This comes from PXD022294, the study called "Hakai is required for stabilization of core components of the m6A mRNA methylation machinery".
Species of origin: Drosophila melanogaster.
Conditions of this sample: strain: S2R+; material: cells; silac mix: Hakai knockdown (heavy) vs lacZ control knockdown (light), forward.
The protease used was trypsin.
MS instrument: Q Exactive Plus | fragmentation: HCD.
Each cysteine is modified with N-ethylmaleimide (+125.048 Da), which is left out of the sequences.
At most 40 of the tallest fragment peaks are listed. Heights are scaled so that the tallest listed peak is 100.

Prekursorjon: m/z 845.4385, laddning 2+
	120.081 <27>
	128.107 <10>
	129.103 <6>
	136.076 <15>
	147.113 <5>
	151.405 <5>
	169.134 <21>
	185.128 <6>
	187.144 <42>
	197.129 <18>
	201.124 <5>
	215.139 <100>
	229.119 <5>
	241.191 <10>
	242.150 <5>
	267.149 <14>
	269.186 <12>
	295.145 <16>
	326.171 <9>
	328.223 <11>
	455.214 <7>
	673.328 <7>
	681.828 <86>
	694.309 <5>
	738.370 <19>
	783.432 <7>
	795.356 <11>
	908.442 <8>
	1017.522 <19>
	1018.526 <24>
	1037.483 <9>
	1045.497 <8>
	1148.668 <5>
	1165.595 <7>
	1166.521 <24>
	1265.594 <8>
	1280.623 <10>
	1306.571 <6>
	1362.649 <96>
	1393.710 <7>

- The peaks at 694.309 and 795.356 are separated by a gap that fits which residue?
  Gap 101.047: threonine (T), residue mass 101.048.

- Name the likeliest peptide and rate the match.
  TLIPVEELTEMASEK
Chance of being right: 99%

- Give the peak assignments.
  129.103	y1-18
147.113	y1
187.144	a2
197.129	b2-18
201.124	int(VE-28)
215.139	b2
229.119	int(VE)
326.171	int(PVE)
328.223	b3
455.214	int(PVEE)
681.828	y12^2+
694.309	y6
738.370	y13^2+
795.356	y7
908.442	y8
1037.483	y9
1166.521	y10
1265.594	y11
1362.649	y12